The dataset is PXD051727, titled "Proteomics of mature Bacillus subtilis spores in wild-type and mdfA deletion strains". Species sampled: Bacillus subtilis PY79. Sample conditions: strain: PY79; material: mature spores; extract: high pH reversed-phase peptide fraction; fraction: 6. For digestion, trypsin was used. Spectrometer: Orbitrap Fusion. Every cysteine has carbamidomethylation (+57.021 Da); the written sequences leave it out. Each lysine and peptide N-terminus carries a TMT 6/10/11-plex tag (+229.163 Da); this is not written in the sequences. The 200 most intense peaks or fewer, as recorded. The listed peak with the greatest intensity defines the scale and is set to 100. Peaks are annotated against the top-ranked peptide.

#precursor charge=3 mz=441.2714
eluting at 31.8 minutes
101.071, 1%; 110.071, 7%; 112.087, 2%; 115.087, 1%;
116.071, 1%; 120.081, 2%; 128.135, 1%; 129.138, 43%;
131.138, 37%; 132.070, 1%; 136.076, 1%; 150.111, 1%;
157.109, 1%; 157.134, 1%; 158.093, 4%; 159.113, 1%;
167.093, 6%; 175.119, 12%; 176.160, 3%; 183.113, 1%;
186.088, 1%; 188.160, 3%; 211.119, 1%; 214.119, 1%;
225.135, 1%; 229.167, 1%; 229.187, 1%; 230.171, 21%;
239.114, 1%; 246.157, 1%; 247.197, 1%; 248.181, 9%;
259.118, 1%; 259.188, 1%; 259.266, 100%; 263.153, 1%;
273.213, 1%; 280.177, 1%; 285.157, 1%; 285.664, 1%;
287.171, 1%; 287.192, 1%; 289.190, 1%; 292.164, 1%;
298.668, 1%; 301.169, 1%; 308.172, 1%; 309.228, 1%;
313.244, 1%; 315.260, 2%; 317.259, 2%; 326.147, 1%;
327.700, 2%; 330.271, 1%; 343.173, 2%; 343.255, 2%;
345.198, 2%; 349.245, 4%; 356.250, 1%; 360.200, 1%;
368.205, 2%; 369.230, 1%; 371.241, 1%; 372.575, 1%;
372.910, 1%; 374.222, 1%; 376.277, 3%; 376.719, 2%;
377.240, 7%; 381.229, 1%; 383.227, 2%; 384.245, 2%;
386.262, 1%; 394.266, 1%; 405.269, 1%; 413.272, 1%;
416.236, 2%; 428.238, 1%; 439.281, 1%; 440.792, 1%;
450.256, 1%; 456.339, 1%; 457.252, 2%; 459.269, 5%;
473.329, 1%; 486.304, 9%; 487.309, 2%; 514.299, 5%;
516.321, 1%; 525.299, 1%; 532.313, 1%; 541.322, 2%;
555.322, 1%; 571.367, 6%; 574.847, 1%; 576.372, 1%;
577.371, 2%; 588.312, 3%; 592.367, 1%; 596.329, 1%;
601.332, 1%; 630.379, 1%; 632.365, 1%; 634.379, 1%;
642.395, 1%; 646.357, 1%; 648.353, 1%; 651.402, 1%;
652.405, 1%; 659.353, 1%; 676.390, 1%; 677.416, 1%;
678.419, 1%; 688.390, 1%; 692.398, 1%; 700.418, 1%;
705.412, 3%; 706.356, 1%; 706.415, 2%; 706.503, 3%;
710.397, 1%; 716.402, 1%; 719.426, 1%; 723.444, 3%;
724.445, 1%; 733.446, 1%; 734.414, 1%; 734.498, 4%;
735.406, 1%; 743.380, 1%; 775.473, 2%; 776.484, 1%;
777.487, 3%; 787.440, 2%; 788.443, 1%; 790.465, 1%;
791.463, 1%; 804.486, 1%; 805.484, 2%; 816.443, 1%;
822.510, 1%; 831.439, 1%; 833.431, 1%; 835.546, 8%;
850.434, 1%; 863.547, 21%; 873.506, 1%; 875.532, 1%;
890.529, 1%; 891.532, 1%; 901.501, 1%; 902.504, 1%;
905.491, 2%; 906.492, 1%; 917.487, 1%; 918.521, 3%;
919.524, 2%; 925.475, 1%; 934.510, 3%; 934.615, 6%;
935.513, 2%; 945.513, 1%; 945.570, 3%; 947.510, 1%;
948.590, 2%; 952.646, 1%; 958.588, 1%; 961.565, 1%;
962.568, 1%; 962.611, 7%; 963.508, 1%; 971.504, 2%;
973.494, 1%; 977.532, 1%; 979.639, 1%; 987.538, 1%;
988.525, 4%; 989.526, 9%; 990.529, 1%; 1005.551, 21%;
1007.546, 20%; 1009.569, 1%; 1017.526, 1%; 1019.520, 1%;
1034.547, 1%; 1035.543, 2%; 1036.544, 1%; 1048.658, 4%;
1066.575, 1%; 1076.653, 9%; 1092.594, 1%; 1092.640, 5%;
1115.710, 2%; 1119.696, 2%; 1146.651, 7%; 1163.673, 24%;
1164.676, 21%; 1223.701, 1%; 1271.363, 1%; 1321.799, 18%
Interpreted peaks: imm R-NH3 at 112.087, imm F at 120.081, tag reporter at 128.135, tag reporter at 129.138, tag reporter at 131.138, y1-H2O at 157.109, y1-NH3 at 158.093, y1 at 175.119, whole tag at 230.171, y2 at 246.157, int(VNA) at 285.157, y3-NH3 at 343.173, a1 at 349.245, y3 at 360.200, b1 at 377.240, y4 at 459.269, y5 at 588.312, int(KEVN) at 700.418, a2 at 706.503, b2 at 734.498, a3 at 835.546, b3 at 863.547, a4 at 934.615, y6 at 945.570, b4 at 962.611, a5 at 1048.658, b5 at 1076.653, p at 1321.799
Proposed peptides:
* FKEVNAR - confident
Modified residues: only the fixed ones; Molecular formula: C54[13C]8H102N14[15N]2O15; Monoisotopic mass: 1320.7920 Da; Precursor error: +0.3 ppm; Backbone bonds with an ion: 6 of 6; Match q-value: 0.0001; Protein's organism: Bacillus subtilis; Residues whose order the peaks leave open: none